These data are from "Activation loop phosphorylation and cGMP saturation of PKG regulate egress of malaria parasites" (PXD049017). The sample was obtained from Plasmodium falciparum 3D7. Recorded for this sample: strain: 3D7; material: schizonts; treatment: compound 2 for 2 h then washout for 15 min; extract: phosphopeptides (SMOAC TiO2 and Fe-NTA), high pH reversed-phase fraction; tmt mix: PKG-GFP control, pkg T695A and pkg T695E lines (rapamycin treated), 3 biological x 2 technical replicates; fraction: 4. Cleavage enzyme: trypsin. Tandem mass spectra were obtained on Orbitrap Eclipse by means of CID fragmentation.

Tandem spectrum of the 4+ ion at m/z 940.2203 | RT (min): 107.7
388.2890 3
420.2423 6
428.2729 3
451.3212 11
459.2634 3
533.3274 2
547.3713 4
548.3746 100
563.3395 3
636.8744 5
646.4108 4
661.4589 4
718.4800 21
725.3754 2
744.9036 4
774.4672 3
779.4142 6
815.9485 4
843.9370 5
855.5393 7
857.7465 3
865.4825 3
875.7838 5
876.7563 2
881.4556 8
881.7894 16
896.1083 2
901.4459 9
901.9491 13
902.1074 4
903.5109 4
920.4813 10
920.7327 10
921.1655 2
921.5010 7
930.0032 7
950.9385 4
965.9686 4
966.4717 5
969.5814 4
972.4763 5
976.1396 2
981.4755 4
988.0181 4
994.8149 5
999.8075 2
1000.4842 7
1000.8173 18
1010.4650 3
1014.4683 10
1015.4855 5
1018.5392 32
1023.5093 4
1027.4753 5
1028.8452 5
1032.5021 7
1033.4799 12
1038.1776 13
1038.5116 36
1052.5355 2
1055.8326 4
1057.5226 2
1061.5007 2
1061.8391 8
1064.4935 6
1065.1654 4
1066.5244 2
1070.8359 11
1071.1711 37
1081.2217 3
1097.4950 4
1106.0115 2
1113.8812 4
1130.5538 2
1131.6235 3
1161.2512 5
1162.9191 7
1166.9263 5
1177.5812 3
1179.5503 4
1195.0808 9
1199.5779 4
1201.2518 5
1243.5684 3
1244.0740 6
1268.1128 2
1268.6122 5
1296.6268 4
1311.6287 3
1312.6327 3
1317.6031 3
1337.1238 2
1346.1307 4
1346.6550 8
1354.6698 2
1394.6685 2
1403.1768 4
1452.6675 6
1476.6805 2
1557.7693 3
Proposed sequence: (tmtpro)-DLLQEDLGGSRS(ph)EDEVTQEFGVNHGIPK(tmtpro) (80%); or (tmtpro)-DLLQEDLGGS(ph)RSEDEVTQEFGVNHGIPK(tmtpro) (15%)
Positional isomers that this scan does not fully resolve.
Organism: Plasmodium falciparum | Precursor neutral mass: 3756.852 Da
Annotated peaks (first sequence):
y2: 548.3746
b26^3 iso1: 1071.1711
b6: 1018.5392
y4: 718.4800
b14-H3PO4^2 iso1: 901.9491
b26^3: 1070.8359
y1: 451.3212
b14-H3PO4^2: 901.4459
y5: 855.5393
y14^2: 930.0032
b12-H3PO4^2: 779.4142
b16^2: 1064.4935
b19^2 iso1: 1244.0740
b1: 420.2423
b15-H3PO4^2 iso1: 966.4717
y9^2: 636.8744
b13-H3PO4^2: 843.9370
b20-H3PO4^2 iso1: 1268.6122
y3: 661.4589
b11^2: 744.9036
b21-H3PO4^2: 1296.6268
b3: 646.4108
y12^2: 815.9485
y6: 969.5814
b5: 903.5109
b23-H3PO4^2: 1403.1768
b15-H3PO4^2: 965.9686
b19^2: 1243.5684
b7: 1131.6235
b4: 774.4672
y5^2: 428.2729
y13^2: 865.4825
y8^2: 563.3395
b2: 533.3274
b17-H2O^2: 1106.0115
b20-H3PO4^2: 1268.1128